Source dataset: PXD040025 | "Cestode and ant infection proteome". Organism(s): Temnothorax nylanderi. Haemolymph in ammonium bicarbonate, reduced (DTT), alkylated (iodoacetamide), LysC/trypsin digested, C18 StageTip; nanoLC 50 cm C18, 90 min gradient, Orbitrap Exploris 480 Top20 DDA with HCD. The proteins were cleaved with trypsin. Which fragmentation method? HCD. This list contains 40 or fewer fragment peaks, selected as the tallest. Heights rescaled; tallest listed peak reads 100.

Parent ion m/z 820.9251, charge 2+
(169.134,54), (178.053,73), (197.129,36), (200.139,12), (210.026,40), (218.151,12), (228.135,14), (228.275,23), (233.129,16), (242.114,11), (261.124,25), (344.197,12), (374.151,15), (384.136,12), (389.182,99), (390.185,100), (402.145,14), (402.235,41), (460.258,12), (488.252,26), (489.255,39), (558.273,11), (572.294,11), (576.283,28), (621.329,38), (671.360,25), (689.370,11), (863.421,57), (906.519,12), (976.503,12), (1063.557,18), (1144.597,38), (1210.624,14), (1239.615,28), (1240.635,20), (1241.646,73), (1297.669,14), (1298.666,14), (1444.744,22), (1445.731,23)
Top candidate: PVFSFYLNRDPSAK (fairly high, 90%)
Mods: none | Monoisotopic mass: 1639.8358 Da | Share of listed intensity explained: 22% | Measured neutral mass: 1639.836 Da
Peak labels:
(169.134,54) <a(2)>, (178.053,73) <unknown>, (197.129,36) <b(2)>, (200.139,12) <y(2)-18>, (210.026,40) <unknown>, (218.151,12) <y(2)>, (228.135,14) <unknown>, (228.275,23) <unknown>, (233.129,16) <unknown>, (242.114,11) <unknown>, (261.124,25) <unknown>, (344.197,12) <b(3)>, (374.151,15) <unknown>, (384.136,12) <unknown>, (389.182,99) <unknown>, (390.185,100) <unknown>, (402.145,14) <unknown>, (402.235,41) <y(4)>, (460.258,12) <unknown>, (488.252,26) <unknown>, (489.255,39) <unknown>, (558.273,11) <unknown>, (572.294,11) <unknown>, (576.283,28) <unknown>, (621.329,38) <unknown>, (671.360,25) <unknown>, (689.370,11) <unknown>, (863.421,57) <unknown>, (906.519,12) <unknown>, (976.503,12) <unknown>, (1063.557,18) <y(9)>, (1144.597,38) <unknown>, (1210.624,14) <y(10)>, (1239.615,28) <b(10)>, (1240.635,20) <unknown>, (1241.646,73) <unknown>, (1297.669,14) <y(11)>, (1298.666,14) <y(11) M+1>, (1444.744,22) <unknown>, (1445.731,23) <unknown>